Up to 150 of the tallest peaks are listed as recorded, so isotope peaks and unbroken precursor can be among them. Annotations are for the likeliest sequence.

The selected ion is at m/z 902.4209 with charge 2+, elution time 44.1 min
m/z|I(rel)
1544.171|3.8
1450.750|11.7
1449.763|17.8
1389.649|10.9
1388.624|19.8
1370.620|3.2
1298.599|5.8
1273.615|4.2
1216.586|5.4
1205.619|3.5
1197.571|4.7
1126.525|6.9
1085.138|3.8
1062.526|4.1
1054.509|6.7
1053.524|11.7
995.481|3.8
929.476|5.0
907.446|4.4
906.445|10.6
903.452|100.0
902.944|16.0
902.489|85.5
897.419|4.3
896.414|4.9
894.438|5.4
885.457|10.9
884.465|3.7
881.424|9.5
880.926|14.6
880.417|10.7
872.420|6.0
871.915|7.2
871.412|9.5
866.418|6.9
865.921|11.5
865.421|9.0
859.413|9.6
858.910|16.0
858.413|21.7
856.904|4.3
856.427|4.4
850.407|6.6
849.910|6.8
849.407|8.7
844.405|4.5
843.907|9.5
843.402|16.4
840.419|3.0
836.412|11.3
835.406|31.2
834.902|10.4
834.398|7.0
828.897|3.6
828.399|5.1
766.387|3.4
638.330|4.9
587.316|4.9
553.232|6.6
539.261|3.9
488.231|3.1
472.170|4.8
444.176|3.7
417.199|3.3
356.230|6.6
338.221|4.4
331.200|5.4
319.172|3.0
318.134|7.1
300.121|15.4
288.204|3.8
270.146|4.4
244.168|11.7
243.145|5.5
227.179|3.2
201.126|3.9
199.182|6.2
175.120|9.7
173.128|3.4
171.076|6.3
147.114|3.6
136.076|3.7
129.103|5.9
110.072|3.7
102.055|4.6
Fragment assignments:
y1 147.11
y5 553.23
y8 896.41
y9 995.48
y10 1126.53
y11 1197.57
y12 1298.60
b2 201.13
y1-18 129.10
y10-64 1062.53
b3-18 270.15
a2 173.13
imm. E 102.06
y8 isotope 897.42
Possible peptides:
1. VTSM[Oxidation]ATAMVTELGM[Oxidation]SDK (0.90)
Mods: oxidation on M4 and oxidation on M14
Elemental formula: C72H126N18O29S3
Monoisotopic mass: 1802.8100 Da
Share of listed intensity explained: 8%
Backbone bonds with an ion: 8 of 16
Protein match: Mitochondrial inner membrane m-AAA protease component YTA12 (YTA12, P40341)
Taxon: Saccharomyces cerevisiae
Residues the ladder does not order: V1-T2, S3-A5, T10-L12, G13-D16

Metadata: In terms of species, the sample is from Saccharomyces cerevisiae. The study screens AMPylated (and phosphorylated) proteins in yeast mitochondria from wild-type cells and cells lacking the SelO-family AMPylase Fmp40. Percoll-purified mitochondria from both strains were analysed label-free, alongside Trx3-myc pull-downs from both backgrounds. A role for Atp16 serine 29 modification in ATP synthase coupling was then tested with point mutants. Percoll-gradient purified mitochondria from YPGlyA-grown cells, guanidine lysis, acetone precipitation, tryptic digestion; Evosep One with Orbitrap Exploris 480, DDA positive mode; searches include phosphoadenosine (HKSTY) and phosphorylation variable modifications. Conditions of this sample: material: mitochondria; genotype: fmp40 deletion; method: Orbitrap Exploris 480, DDA positive mode. The peptides come from proteins digested with trypsin. MS/MS fragmentation: HCD.